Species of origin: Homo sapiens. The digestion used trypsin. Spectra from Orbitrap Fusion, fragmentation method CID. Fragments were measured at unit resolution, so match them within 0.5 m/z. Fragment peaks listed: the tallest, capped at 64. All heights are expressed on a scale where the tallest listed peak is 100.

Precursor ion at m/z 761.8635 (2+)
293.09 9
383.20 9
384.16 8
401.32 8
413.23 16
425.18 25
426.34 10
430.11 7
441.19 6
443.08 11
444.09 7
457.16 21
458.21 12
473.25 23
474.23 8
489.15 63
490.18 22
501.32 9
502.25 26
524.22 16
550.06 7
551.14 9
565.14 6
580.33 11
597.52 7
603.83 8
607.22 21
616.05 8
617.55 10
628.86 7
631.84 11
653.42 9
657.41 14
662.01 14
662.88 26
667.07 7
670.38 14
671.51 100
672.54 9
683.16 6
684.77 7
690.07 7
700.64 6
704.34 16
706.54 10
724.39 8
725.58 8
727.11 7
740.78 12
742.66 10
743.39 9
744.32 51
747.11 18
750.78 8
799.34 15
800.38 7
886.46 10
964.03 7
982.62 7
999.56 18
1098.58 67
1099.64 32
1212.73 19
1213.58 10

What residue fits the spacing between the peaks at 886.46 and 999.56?
The peaks are 113.10 apart, matching leucine or isoleucine (L/I) with residue mass 113.08.

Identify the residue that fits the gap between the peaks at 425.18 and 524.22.
That is a gap of 99.04, so it matches valine (V) (residue mass 99.07).

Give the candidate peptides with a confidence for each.
FAHTNVESLVNEY, confident, 99%

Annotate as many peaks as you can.
mz,ion
293.09,y2-H2O
425.18,y3
457.16,b4
524.22,y4
670.38,b6
671.51,b12(2+)
724.39,y6
799.34,b7
800.38,b7+i
886.46,b8
982.62,b9-NH3
999.56,b9
1098.58,b10
1099.64,b10+i
1212.73,b11
1213.58,b11+i

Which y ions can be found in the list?
y3, y4 and y6.